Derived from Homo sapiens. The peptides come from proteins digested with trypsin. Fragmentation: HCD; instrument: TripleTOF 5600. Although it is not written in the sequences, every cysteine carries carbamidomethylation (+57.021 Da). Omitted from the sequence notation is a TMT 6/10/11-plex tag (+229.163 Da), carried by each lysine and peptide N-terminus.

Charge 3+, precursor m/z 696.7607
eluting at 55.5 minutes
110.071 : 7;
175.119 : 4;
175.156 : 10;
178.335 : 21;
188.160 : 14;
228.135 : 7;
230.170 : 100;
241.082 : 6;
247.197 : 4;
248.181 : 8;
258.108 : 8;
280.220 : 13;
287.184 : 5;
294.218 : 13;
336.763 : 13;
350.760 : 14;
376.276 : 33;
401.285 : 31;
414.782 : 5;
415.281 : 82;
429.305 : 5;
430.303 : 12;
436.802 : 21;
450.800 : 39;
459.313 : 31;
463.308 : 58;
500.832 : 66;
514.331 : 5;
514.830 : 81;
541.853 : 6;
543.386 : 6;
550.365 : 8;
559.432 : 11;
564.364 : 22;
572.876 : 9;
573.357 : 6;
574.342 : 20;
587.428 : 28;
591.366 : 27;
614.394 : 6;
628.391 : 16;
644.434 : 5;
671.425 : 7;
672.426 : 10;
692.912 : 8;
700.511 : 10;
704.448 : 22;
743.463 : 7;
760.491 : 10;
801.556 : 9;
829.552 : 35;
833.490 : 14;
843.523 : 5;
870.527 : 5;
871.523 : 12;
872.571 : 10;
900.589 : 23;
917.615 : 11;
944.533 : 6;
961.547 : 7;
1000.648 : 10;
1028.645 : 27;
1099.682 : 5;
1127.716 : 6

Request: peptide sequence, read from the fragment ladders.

Since the precursor at m/z 696.7607 has charge 3+, its neutral mass is 2087.260 Da.

For the y series, read from the C-terminus and start from water plus a proton (19.018):
y1 376.276: +357.258 = K(+229.16)
y2 463.308: +87.032 = S
y3 591.366: +128.058 = Q
y4 704.448: +113.082 = L/I
y5 833.490: +129.042 = E
y6 961.547: +128.057 = Q
Whole peptide (MH+) minus the last y ion: 1126.72 = a stretch that the mass alone does not identify

b ions read from the N-terminal end; the starting point is a proton (1.007):
b1 587.428: +586.421 = K(+229.16) with the terminal +229.16
b2 700.511: +113.083 = L/I
b3 829.552: +129.041 = E
b4 900.589: +71.037 = A
b5 1028.645: +128.056 = Q
b6 1127.716: +99.071 = V

The sequence assigned to this spectrum is KLEAQVQELQSK, and its computed mass is 2087.256 Da. The steps do not tell L from I, so the letters chosen there are not shown by the ladders.

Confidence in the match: 99%
Annotation:
376.276	y1
463.308	y2
591.366	y3
704.448	y4
833.490	y5
961.547	y6
587.428	b1
294.218	b1++
700.511	b2
350.760	b2++
829.552	b3
415.281	b3++
900.589	b4
450.800	b4++
1028.645	b5
514.830	b5++
1127.716	b6
564.364	b6++
628.391	b7++
692.912	b8++
573.357	y3-H2O
574.342	y3-NH3
287.184	y3-H2O++
944.533	y6-NH3
559.432	a1
801.556	a3
1000.648	a5
228.135	QV internal
258.108	QE internal
230.170	whole tag